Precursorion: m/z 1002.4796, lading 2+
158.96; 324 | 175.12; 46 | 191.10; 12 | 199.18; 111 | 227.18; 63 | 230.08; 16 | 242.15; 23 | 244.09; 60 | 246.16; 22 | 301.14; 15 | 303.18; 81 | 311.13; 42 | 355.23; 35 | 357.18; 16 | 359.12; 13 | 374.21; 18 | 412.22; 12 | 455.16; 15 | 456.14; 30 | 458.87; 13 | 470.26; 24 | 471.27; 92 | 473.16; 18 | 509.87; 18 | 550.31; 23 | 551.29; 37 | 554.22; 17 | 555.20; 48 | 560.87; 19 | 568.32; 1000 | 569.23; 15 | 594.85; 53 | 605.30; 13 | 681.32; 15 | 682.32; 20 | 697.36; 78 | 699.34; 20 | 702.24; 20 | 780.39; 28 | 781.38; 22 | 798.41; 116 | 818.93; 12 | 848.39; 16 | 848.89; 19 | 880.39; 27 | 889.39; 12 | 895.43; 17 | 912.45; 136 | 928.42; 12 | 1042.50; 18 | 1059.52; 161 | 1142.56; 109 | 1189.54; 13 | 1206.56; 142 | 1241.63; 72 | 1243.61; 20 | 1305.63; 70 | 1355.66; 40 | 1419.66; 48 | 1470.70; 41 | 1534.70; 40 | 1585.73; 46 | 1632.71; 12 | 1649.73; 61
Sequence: LLQDN[Deamidated]NVM[Oxidation]FNTEPPAGAR
Confidence: 90%
Runners-up: LLQDNN[Deamidated]VM[Oxidation]FNTEPPAGAR (confidence 10%)
The doubt is over which residue is modified.
Modifications: deamidation on N5 and oxidation on M8 | Calculated monoisotopic mass: 2002.9418 Da | Share of listed intensity explained: 78% | Bonds covered: 16 of 17 | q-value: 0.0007 | Source protein: E3 ubiquitin-protein ligase RNF31 (RNF31, Q96EP0) | Residues: 945-962 | Taxon: Homo sapiens | Precursor neutral mass: 2002.945 Da | Order not fixed by the main ion series: none
Interpreted peaks, taking the likeliest candidate: 175.12 y1+, 199.18 a2+, 227.18 b2+, 230.08 int N[Deamidated]N, 242.15 int LQ, 244.09 int QD, 246.16 y2+, 303.18 y3+, 355.23 b3+, 357.18 int LQD, 359.12 int QDN[Deamidated], 374.21 y4+, 470.26 b4+, 471.27 y5+, 473.16 int QDN[Deamidated]N, 551.29 y6-NH3+, 568.32 y6+, 681.32 b6-H2O+, 697.36 y7+, 699.34 b6+, 780.39 b7-H2O+, 781.38 b7-NH3+, 798.41 b7+, 880.39 y16-H2O++, 889.39 y16++, 895.43 y9-NH3+, 912.45 y9+, 1042.50 y10-NH3+, 1059.52 y10+, 1142.56 y11-CH4SO+, 1206.56 b10+, 1241.63 y12-CH4SO+, 1305.63 y12+, 1419.66 y13+, 1470.70 y14-CH4SO+, 1534.70 y14+, 1585.73 y15-CH4SO+, 1632.71 y15-NH3+, 1649.73 y15+

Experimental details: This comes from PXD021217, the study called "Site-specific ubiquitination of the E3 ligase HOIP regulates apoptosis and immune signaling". organism=Homo sapiens. Recorded for this sample: strain: HEK293T; material: cells; extract: GST-linear TUBE pulldown, in-gel tryptic digest. The digestion used trypsin. Instrument: Q Exactive (fragmentation by HCD).